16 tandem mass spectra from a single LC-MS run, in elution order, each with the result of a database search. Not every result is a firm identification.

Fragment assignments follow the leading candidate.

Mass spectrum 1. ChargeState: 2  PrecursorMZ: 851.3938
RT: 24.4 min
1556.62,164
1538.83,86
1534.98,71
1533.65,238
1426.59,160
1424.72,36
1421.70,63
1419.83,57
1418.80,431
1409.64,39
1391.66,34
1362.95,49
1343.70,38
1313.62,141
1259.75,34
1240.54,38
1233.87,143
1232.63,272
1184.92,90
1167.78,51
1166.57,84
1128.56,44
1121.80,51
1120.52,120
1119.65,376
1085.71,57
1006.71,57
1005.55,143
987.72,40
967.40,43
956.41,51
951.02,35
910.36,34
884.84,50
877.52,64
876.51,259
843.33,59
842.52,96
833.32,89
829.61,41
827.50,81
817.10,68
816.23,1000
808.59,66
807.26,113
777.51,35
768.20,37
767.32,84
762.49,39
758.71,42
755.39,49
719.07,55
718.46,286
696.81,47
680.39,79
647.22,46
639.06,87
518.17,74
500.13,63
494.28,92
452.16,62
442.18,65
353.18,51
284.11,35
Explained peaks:
y4: 518.17
y5 +E: 647.22
y6 +A: 718.46
y8 +GT: 876.51
y9 +E: 1005.55
y10 +N: 1119.65
y11 +L: 1232.63
y13 +GE: 1418.80
y14 +N[Deamidated]: 1533.65
y14^2: 767.32
y15^2 +P: 816.23
b3 +APN[Deamidated]: 284.11
b13: 1313.62
b14 +I: 1426.59
y9-H2O^2: 494.28
y12-H2O: 1343.70
b5-H2O: 452.16
b7-NH3: 680.39
b8-H2O: 808.59
b10-NH3: 967.40
b12-H2O: 1166.57
b14-NH3: 1409.64
b15-NH3: 1538.83
a5: 442.18
a10: 956.41
parent-H2O^2: 842.52
y8+i: 877.52
y9+i: 1006.71
y10+i: 1120.52
y13+i: 1419.83
Call: APN[Deamidated]GELNEGTAEEIEK
Probability: 0.90
Monoisotopic mass: 1700.7741 Da
Taxon: Eubacterium limosum
Order not fixed by the main ion series: G4-E5, G9-T10, E15-K16

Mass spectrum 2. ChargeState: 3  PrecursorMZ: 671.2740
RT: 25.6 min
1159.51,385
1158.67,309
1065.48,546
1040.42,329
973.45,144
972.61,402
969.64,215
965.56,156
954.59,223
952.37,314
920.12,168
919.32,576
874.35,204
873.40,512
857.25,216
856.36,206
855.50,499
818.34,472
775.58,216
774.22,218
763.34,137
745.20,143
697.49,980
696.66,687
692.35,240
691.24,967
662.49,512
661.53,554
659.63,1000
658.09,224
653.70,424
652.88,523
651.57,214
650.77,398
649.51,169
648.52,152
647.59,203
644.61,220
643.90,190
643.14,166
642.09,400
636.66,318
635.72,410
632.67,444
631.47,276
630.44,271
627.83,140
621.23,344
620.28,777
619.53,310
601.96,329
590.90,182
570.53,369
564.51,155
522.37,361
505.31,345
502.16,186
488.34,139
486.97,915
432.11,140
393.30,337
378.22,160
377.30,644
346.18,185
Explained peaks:
y3 +N[Deamidated]SR: 377.30
y4 +Q: 505.31
y5 +D: 620.28
y6 +A: 691.24
y6^2: 346.18
y8 +DY: 969.64
y9 +A: 1040.42
y10^2 +V: 570.53
b7: 774.22
b8 +V: 873.40
b9 +V: 972.61
b9^2: 486.97
b10^2 +A: 522.37
b11 +D: 1158.67
b12^2 +Y: 661.53
b13^2 +A: 696.66
b15^2 +DQ: 818.34
b17^2 +N[Deamidated]S: 919.32
y4-NH3: 488.34
y3+i: 378.22
y5+i: 621.23
y6+i: 692.35
b8+i: 874.35
b9+i: 973.45
Call: EGDNDENVVADYADQN[Deamidated]SR
Probability: 0.90
Monoisotopic mass: 2010.8039 Da
Taxon: Eubacterium limosum
Order not fixed by the main ion series: E1-N7, N16-S17

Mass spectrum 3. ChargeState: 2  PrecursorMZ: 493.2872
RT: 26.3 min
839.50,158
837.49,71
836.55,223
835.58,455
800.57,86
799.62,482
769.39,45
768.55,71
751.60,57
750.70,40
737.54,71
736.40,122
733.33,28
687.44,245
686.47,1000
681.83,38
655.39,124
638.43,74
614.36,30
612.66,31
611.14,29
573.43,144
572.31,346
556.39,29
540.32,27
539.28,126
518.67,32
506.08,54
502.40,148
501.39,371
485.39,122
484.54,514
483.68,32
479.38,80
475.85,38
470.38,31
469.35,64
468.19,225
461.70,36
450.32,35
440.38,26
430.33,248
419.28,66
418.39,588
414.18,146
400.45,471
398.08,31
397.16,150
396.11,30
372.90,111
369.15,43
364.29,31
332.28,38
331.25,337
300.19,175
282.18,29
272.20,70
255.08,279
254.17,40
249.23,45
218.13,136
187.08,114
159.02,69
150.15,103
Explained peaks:
y2 +AK: 218.13
y3 +L: 331.25
y4 +V: 430.33
y5 +A: 501.39
y6 +A: 572.31
y7 +N: 686.47
y8 +L: 799.62
y8^2: 400.45
b2 +N[Deamidated]A: 187.08
b3 +L: 300.19
b4 +N: 414.18
b6 +AA: 556.39
b7 +V: 655.39
b8 +L: 768.55
b9 +A: 839.50
b3-H2O: 282.18
b4-NH3: 397.16
b5-NH3: 468.19
b6-NH3: 539.28
b7-NH3: 638.43
a2: 159.02
a3: 272.20
parent-H2O^2: 484.54
b4-NH3+i: 398.08
b5-NH3+i: 469.35
y5+i: 502.40
b6-NH3+i: 540.32
y6+i: 573.43
y7+i: 687.44
b8+i: 769.39
y8+i: 800.57
Call: N[Deamidated]ALNAAVLAK
Probability: 0.95
Monoisotopic mass: 984.5604 Da
Taxon: Eubacterium limosum
Order not fixed by the main ion series: N1-A2

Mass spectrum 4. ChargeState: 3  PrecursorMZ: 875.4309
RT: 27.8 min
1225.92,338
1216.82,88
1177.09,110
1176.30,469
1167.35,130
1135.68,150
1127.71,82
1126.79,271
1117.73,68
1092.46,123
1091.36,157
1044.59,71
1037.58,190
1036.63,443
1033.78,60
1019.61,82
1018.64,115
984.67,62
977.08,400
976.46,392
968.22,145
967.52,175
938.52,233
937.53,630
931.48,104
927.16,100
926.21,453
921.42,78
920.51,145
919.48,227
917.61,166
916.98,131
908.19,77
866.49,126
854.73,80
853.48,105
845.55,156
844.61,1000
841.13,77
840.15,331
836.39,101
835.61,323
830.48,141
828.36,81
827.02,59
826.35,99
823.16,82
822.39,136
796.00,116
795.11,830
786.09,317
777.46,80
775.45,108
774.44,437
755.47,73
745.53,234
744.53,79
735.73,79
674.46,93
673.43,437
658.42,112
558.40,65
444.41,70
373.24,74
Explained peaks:
y3 +VVR: 373.24
y4 +A: 444.41
y5 +N: 558.40
y6 +N[Deamidated]: 673.43
y7 +T: 774.44
y8 +Y: 937.53
y9 +V: 1036.63
y10 +V: 1135.68
y14^2: 755.47
y16^2 +PV: 853.48
b8: 919.48
b14^2: 745.53
b15^2 +V: 795.11
b16^2 +V: 844.61
b17^2 +Y: 926.21
b18^2 +T: 976.46
b20^2 +N[Deamidated]N: 1091.36
b21^2 +A: 1126.79
b22^2 +V: 1176.30
b23^2 +V: 1225.92
b15-H2O^2: 786.09
b16-H2O^2: 835.61
b17-H2O^2: 916.98
b18-H2O^2: 967.52
b22-H2O^2: 1167.35
b23-H2O^2: 1216.82
y19-H2O^2 or y9-H2O: 1018.64
y6+i: 674.46
y7+i: 775.45
y8+i: 938.52
y9+i: 1037.58
Call: RLETAC[Carbamidomethyl]STPVGEGMVVYTN[Deamidated]NAVVR
Probability: 0.60
Other contenders: RLETAC[Carbamidomethyl]STPVGEGMVVYTNN[Deamidated]AVVR, 0.35
The doubt is over which residue is modified.

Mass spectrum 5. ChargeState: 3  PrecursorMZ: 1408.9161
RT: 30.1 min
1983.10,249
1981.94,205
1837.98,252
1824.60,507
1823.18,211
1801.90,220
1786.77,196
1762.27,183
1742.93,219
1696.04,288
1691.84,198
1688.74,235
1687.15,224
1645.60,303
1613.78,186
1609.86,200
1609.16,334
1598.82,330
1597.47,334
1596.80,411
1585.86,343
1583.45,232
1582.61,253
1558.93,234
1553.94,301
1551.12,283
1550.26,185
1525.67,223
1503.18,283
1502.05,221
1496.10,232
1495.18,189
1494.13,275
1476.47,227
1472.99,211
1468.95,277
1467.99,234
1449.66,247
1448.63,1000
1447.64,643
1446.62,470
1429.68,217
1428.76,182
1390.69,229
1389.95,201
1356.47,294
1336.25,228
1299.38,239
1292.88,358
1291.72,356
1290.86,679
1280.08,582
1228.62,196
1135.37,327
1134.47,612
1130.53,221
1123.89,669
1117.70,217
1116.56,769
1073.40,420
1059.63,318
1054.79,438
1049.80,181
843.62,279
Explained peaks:
y10: 1228.62
y11 +A: 1299.38
y12 +E: 1428.76
y23^2: 1280.08
y26^2 +EQQ: 1472.99
y28^2 +TA: 1558.93
y30^2 +EQ: 1687.15
y32^2 +AQ: 1786.77
b16: 1824.60
b29^2: 1645.60
y29-H2O^2: 1613.78
Call: MYEQTAQEQTAEQQSADQ[Deamidated]KGDDDVVEAEYEEVSDDDK
Probability: 0.45
Other contenders: MYEQTAQEQTAEQQ[Deamidated]SADQKGDDDVVEAEYEEVSDDDK, 0.05
The doubt is over which residue is modified.

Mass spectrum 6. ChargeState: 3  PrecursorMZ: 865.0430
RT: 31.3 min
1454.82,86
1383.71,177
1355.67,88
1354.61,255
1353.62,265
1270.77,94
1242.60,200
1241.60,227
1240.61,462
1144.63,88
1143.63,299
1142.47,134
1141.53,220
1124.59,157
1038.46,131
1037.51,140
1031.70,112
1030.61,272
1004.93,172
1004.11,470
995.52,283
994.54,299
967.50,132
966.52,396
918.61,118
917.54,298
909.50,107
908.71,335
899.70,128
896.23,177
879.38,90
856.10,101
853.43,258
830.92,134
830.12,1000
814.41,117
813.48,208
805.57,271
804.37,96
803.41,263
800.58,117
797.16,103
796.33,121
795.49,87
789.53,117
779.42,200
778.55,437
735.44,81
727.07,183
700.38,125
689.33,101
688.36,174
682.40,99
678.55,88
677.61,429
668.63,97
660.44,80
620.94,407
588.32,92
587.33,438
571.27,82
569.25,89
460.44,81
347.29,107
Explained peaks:
y5: 587.33
y6 +T: 688.36
y7 +D: 803.41
y8 +Y: 966.52
y9 +A: 1037.51
y10 +S: 1124.59
y12 +NN[Deamidated]: 1353.62
y12^2: 677.61
y13^2 +V: 727.07
y14^2 +F: 800.58
y16^2 +TD: 908.71
b8: 879.38
b9 +D: 994.54
b10 +F: 1141.53
b11^2 +V: 620.94
b13^2 +NN[Deamidated]: 735.44
b16^2 +SAY: 896.23
b18^2 +DT: 1004.11
b15-H2O^2: 805.57
b7 or b14^2: 778.55
b11 or y22^2: 1240.61
y5+i: 588.32
y6+i: 689.33
y7+i: 804.37
y8+i: 967.50
b10+i: 1142.47
Call: LM[Oxidation]DTSDVTDFVNN[Deamidated]SAYDTPDLDK
Probability: 0.50
Other contenders: LM[Oxidation]DTSDVTDFVN[Deamidated]NSAYDTPDLDK, 0.50
The doubt is over which residue is modified.

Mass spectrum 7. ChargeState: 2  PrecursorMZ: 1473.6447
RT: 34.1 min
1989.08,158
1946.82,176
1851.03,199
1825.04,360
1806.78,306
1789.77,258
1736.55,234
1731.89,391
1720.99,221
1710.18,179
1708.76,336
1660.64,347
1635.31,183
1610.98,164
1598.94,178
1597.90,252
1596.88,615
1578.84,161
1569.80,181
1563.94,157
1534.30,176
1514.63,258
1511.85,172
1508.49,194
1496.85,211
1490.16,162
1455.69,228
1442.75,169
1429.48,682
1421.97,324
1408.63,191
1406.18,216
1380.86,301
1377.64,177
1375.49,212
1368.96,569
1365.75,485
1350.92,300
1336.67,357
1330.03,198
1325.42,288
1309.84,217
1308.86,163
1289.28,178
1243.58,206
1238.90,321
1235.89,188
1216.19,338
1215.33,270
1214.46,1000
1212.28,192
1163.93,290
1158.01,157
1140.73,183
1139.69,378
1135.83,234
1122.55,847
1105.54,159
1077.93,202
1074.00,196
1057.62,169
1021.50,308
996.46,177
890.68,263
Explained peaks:
y8: 890.68
y9 +M: 1021.50
y10 +T: 1122.55
y11 +I: 1235.89
y12 +T: 1336.67
y14 +PY: 1596.88
y23^2: 1216.19
b15: 1610.98
b17 +TI: 1825.04
y10-NH3: 1105.54
y14-H2O: 1578.84
y14+i: 1597.90
Call: SLEWQN[Deamidated]GSDTGSSPYTITMSSDEDPLK
Probability: 0.80
Other contenders: SLEWQ[Deamidated]NGSDTGSSPYTITMSSDEDPLK, 0.05
The doubt is over which residue is modified.
Taxon: Eubacterium limosum

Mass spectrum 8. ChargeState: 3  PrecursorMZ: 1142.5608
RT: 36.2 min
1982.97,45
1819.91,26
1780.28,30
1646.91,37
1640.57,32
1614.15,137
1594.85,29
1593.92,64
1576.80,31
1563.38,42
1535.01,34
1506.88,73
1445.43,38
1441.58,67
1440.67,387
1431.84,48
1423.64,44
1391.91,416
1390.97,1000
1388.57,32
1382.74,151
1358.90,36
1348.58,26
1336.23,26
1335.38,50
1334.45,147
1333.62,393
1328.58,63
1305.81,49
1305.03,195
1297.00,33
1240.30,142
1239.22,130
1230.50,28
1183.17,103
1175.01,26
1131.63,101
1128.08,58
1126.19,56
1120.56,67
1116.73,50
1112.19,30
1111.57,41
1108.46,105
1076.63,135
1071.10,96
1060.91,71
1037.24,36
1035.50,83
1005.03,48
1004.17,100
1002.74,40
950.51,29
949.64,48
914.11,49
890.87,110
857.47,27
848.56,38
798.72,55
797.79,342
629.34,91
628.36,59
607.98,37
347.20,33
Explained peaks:
y8: 848.56
y10 +LD: 1076.63
y15: 1593.92
y15^2: 797.79
y17^2 +SV: 890.87
y20^2 +LN[Deamidated]I: 1060.91
y22^2 +DE: 1183.17
y24^2 +ML: 1305.03
y25^2 +G: 1333.62
y26^2 +N: 1390.97
y27^2 +V: 1440.67
b15: 1646.91
b31^2: 1640.57
y21-H2O^2: 1116.73
b6-H2O: 628.36
b6-NH3: 629.34
y28^3 or y19^2: 1004.17
y15+i: 1594.85
Call: TVTNMVNGMLDELN[Deamidated]ISVPVALHLDHGSYEGAK
Probability: 0.20
Other contenders: TVTNMVN[Deamidated]GMLDELNISVPVALHLDHGSYEGAK, 0.10
The doubt is over which residue is modified.

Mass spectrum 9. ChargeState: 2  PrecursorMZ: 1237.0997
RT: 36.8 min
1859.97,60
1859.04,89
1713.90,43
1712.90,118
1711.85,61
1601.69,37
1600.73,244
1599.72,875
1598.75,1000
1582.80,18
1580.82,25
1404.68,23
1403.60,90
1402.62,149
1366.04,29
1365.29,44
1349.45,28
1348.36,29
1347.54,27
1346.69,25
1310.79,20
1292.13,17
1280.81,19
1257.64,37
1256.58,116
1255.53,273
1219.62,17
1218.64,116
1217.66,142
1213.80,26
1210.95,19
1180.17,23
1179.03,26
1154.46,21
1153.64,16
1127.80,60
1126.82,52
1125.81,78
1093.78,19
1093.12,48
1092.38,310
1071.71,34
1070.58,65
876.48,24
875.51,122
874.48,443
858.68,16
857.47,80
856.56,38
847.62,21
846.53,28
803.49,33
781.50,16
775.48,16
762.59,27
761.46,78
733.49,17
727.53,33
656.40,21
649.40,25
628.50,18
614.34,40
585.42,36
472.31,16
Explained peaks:
y11: 1255.53
y12 +F: 1402.62
y14 +PV: 1598.75
y15 +I: 1711.85
y19^2: 1092.38
y20^2 +A: 1127.80
b6: 614.34
b7 +F: 761.46
b8 +I: 874.48
b10 +PV: 1070.58
b11 +F: 1217.66
y14-H2O: 1580.82
b8-NH3: 857.47
a8: 846.53
y16 or b17-NH3: 1859.04
b7+i: 762.59
b8+i: 875.51
b10+i: 1071.71
b11+i: 1218.64
y11+i: 1256.58
y12+i: 1403.60
y14+i: 1599.72
Call: FAAPQVFIPVFPGTNC[Carbamidomethyl]EYDTAK picked at isotope +1
Probability: 0.90
Monoisotopic mass: 2471.1831 Da
Order not fixed by the main ion series: F1-A2, P4-V6, P9-V10, P12-K22

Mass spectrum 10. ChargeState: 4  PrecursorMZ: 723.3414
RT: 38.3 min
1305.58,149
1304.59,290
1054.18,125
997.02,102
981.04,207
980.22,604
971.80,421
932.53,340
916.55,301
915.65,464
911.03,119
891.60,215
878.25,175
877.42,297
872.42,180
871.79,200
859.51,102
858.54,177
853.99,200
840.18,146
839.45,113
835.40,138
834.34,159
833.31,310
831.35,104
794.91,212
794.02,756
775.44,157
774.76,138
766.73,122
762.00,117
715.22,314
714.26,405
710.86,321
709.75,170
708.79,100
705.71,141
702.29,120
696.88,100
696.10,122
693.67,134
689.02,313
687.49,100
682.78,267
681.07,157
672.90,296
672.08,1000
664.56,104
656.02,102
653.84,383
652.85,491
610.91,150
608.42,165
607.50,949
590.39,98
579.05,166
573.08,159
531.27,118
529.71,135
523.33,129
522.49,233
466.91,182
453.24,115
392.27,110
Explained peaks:
y10^2: 579.05
y11^2 +G: 607.50
y12^2 +E: 672.08
y14^2 +ML: 794.02
y15^2 +E: 858.54
y16^2 +N: 915.65
y16^3: 610.91
y17^2 +E: 980.22
b5: 590.39
b7 +EN: 833.31
b8 +V: 932.53
b11 +ENE: 1304.59
b13^2 +ML: 774.76
y3-NH3: 392.27
b6-NH3: 702.29
b14^2 or y22^3: 839.45
b7+i: 834.34
b11+i: 1305.58
Call: FIN[Deamidated]DVENVENEMLEGIVDAHPDYVK
Probability: 0.85
Other contenders: FINDVEN[Deamidated]VENEMLEGIVDAHPDYVK, 0.05
The doubt is over which residue is modified.
Monoisotopic mass: 2889.3379 Da
Order not fixed by the main ion series: F1-V5, E6-N7, M12-L13, I16-K25

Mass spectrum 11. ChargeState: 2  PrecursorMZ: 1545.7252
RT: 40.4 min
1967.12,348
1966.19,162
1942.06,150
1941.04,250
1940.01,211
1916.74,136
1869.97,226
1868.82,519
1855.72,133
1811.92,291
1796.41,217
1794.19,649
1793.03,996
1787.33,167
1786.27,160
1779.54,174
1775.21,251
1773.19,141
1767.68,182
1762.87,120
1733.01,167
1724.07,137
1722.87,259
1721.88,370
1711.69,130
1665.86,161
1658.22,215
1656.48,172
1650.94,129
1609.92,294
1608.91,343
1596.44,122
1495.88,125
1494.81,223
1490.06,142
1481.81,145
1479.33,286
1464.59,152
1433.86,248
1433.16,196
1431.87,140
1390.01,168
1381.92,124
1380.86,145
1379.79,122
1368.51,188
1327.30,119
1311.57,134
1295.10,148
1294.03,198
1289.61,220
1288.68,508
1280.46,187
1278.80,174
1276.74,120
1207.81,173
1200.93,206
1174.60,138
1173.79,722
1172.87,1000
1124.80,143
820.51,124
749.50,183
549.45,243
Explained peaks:
y4: 549.45
y6 +SI: 749.50
y7 +A: 820.51
y10 +C[Carbamidomethyl]NL: 1207.81
y11 +A: 1278.80
y12 +T: 1379.79
y13 +D: 1494.81
y14 +N: 1608.91
y15 +L: 1721.88
y16 +F: 1868.82
y17 +A: 1940.01
y22^2: 1288.68
y25^2 +ATN: 1431.87
b12: 1368.51
b13 +L: 1481.81
b16 +NDT: 1811.92
b13-NH3: 1464.59
y13+i: 1495.88
y14+i: 1609.92
y15+i: 1722.87
y16+i: 1869.97
y17+i: 1941.04
Call: INATNPC[Carbamidomethyl]SEYAFLNDTAC[Carbamidomethyl]NLASINIFR picked at isotope +1
Probability: 0.98
Monoisotopic mass: 3088.4383 Da
Order not fixed by the main ion series: I1-N2, A3-N5, P6-Y10, C18-L20, S22-I23, N24-R27

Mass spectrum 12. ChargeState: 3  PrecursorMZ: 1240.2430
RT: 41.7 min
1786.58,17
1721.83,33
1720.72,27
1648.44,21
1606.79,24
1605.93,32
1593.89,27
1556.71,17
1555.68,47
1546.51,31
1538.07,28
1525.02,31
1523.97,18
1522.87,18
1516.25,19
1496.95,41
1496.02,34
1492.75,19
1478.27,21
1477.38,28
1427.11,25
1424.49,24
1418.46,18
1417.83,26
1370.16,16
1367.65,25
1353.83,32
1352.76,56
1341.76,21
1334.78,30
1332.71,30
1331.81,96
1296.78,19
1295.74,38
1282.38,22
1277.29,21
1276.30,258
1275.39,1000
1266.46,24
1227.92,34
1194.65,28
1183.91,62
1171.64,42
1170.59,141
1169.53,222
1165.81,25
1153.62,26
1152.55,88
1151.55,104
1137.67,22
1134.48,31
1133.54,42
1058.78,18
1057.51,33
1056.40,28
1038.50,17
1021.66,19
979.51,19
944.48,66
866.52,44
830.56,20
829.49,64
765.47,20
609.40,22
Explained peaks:
y7: 829.49
y8 +D: 944.48
y9 +L: 1057.51
y10 +I: 1170.59
y23^2: 1275.39
y24^2 +I: 1331.81
y30^2: 1648.44
b6: 609.40
b10: 1056.40
b11 +I: 1169.53
b11-H2O: 1151.55
y7+i: 830.56
y10+i: 1171.64
Call: TASYADDFNAIPGFADYVQDN[Deamidated]TGLILDPYFSSTK picked at isotope +1
Probability: 0.75
Other contenders: TASYADDFNAIPGFADYVQ[Deamidated]DNTGLILDPYFSSTK picked at isotope +1, 0.15
Taxon: Eubacterium limosum

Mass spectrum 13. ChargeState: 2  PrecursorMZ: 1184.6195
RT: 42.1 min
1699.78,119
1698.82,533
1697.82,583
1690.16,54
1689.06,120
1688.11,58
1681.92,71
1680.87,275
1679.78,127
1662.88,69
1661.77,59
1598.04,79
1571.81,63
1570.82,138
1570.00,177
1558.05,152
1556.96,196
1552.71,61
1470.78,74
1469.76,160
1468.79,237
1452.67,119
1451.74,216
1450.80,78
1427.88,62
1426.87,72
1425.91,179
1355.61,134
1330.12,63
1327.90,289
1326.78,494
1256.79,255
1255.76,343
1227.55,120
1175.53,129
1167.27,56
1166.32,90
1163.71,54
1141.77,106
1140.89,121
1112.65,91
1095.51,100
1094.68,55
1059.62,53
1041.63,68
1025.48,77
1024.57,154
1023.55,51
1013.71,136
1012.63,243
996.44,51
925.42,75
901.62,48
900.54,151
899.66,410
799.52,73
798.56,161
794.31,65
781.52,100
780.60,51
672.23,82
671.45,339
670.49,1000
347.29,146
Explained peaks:
y3 +SLK: 347.29
y6 +PLI: 670.49
y7 +Q: 798.56
y8 +T: 899.66
y9 +I: 1012.63
y10 +Q: 1140.89
y11 +D: 1255.76
y12 +A: 1326.78
y13 +V: 1425.91
y14 +M: 1556.96
y15 +M: 1688.11
b9: 1041.63
b10 +A: 1112.65
b11 +D: 1227.55
b12 +Q: 1355.61
b13 +I: 1468.79
b15 +TQ: 1697.82
y7-H2O: 780.60
y7-NH3: 781.52
b7-NH3: 794.31
b8-NH3: 925.42
b9-H2O: 1023.55
b9-NH3: 1024.57
b10-H2O: 1094.68
b10-NH3: 1095.51
b13-H2O: 1450.80
b13-NH3: 1451.74
b14-NH3: 1552.71
b15-H2O: 1679.78
b15-NH3: 1680.87
y6+i: 671.45
y7+i: 799.52
y8+i: 900.54
y9+i: 1013.71
b9-NH3+i: 1025.48
y10+i: 1141.77
y11+i: 1256.79
y12+i: 1327.90
y13+i: 1426.87
b13-NH3+i: 1452.67
b13+i: 1469.76
y14+i: 1558.05
b15-NH3+i: 1681.92
b15+i: 1698.82
Call: QTSSYLMMVADQITQPLISLK picked at isotope +1
Probability: 0.99
Monoisotopic mass: 2366.2226 Da
Taxon: Eubacterium limosum
Order not fixed by the main ion series: Q1-L6, P16-I18, S19-K21

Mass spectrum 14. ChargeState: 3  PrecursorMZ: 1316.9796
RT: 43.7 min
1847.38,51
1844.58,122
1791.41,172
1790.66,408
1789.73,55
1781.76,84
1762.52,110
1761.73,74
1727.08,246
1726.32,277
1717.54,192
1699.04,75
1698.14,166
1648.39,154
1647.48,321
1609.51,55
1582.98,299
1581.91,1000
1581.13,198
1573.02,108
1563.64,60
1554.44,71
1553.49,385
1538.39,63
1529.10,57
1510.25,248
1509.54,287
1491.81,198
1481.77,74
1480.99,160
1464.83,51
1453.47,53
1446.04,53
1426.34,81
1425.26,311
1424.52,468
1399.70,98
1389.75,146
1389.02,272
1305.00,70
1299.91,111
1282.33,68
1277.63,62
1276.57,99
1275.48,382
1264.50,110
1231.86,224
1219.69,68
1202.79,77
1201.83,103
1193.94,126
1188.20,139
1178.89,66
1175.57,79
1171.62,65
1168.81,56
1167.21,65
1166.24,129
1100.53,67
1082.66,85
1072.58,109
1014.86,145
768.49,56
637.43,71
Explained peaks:
y22^2: 1201.83
y23^2 +F: 1275.48
y25^2 +QV: 1389.02
y26^2 +A: 1424.52
y28^2 +GI: 1509.54
y29^2 +S: 1553.49
y30^2 +G: 1581.91
y31^2 +M: 1647.48
y32^2 +T: 1698.14
y33^2 +G: 1726.32
y34^2 +A: 1761.73
y35^2 +G: 1790.66
y36^3 +I: 1231.86
b13: 1100.53
b14 +A: 1171.62
b15 +Q: 1299.91
b36^2: 1844.58
y14-NH3: 1563.64
y33-H2O^2: 1717.54
b8-H2O: 637.43
b9-H2O: 768.49
b13-H2O: 1082.66
b25-H2O^2: 1175.57
y19^2 or a13: 1072.58
y35^3 or y22-NH3^2: 1193.94
Call: VGVIGAGTMGSGIAQVFASTDGYEVVLC[Carbamidomethyl]DIKQ[Deamidated]EFADGGK picked at isotope +1
Probability: 0.90
Monoisotopic mass: 3946.8969 Da
Taxon: Eubacterium limosum
Order not fixed by the main ion series: V1-V3, G12-I13, A18-D36, G37-K39

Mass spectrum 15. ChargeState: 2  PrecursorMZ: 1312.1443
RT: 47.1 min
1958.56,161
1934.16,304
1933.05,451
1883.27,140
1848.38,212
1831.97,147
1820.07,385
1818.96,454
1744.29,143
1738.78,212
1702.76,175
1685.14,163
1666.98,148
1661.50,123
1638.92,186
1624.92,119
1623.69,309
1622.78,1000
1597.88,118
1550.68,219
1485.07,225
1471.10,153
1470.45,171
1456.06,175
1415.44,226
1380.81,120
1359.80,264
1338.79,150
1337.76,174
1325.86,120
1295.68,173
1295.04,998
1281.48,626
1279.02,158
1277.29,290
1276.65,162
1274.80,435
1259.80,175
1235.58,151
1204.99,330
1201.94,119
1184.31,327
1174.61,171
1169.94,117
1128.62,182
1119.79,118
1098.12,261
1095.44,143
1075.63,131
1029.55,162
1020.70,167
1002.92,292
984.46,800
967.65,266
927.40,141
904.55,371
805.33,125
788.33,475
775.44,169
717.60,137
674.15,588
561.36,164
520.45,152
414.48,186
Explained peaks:
y5: 561.36
y7 +TL: 775.44
y8 +E: 904.55
y14: 1622.78
y16 +PV: 1818.96
y17 +N: 1933.05
b7: 805.33
b7-NH3: 788.33
b9-NH3: 984.46
b15-NH3: 1702.76
b16-NH3: 1831.97
y6 or b6-NH3: 674.15
y14+i: 1623.69
y16+i: 1820.07
y17+i: 1934.16
Call: MNGQIFNPVPFEITMETLN[Deamidated]DALK
Probability: 0.75

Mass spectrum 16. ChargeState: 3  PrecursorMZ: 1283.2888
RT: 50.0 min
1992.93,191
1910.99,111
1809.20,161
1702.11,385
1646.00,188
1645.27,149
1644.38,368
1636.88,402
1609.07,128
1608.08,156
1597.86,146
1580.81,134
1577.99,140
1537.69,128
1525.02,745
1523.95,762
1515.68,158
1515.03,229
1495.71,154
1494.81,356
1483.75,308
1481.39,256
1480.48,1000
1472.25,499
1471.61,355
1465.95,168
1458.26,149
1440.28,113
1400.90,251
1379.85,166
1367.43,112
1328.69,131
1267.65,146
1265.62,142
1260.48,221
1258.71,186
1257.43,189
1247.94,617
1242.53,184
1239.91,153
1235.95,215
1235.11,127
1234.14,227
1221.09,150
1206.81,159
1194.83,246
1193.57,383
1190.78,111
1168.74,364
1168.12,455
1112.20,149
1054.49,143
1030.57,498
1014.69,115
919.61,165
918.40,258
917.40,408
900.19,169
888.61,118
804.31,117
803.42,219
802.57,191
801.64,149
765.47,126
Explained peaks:
y6: 803.42
y7 +N: 917.40
y8 +L: 1030.57
y9 +Y: 1193.57
y10 +W: 1379.85
y11 +D: 1494.81
y24^2: 1480.48
y25^2 +S: 1523.95
y28^2 +LGW: 1702.11
b7: 801.64
b8 +S: 888.61
b13: 1483.75
b17: 1910.99
b25^2: 1465.95
b21-H2O^2: 1168.12
b10-H2O or y17^2: 1054.49
y6+i: 804.31
y7+i: 918.40
y11+i: 1495.71
Call: ITTELGWSPSYTFEQGIVETIDWYLNNQDWLK picked at isotope +1
Probability: 0.90
Monoisotopic mass: 3845.8465 Da
Order not fixed by the main ion series: I1-E4, L5-W7, P9-F13, E14-I17, V18-I21, N27-K32

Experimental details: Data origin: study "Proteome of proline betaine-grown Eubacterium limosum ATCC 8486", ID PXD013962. organism=Eubacterium limosum. The study asks which enzymes let the human gut acetogen Eubacterium limosum demethylate proline betaine to N-methyl proline. Cells grown on defined medium with proline betaine were profiled by proteomics, and the proteomes were compared with lactate-grown cells to find the proline betaine:tetrahydrofolate methyltransferase system. Proteolysis: trypsin. Data acquired on Orbitrap Fusion. Low-resolution MS/MS; allow 0.5 m/z on fragment masses.